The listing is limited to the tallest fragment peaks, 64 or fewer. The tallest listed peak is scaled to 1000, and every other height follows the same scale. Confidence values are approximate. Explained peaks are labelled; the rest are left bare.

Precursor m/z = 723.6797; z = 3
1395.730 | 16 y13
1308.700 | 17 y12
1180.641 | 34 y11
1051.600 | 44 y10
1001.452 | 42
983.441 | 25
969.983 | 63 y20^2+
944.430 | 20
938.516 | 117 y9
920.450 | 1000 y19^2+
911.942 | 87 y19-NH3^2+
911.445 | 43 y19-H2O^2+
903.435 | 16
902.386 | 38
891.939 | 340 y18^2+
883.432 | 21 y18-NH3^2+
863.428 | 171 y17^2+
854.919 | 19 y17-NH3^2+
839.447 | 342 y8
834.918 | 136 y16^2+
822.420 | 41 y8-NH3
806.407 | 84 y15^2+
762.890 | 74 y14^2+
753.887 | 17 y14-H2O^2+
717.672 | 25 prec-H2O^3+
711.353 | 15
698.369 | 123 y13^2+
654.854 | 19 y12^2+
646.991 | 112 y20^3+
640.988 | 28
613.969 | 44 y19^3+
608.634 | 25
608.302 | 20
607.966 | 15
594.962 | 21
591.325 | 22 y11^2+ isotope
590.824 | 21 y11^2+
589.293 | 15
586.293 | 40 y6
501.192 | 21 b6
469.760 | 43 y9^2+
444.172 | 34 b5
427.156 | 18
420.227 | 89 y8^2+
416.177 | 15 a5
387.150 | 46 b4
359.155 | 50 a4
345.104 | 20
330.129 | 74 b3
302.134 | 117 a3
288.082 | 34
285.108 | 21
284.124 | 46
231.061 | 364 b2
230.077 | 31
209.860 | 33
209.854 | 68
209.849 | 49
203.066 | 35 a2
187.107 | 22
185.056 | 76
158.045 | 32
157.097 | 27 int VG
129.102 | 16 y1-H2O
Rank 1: N[Deamidated]DVGGGGSESQELVPRPGGNNK (0.99)
Modifications: deamidation on N1
Chemical formula: C87H141N29O36
Bonds covered: 14 of 21
Source protein: Smad nuclear-interacting protein 1 (SNIP1, Q8TAD8)
Protein's organism: Homo sapiens
Order not fixed by the main ion series: N1-D2, P15-R16, P17-K22

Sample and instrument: Biological source: Homo sapiens. Recorded for this sample: strain: U2OS; material: cells; extract: SUMO-modified peptides enriched; method: Q Exactive HF, fractionated; fraction: fraction 2. Digestion enzyme: trypsin. The fragments were produced by HCD.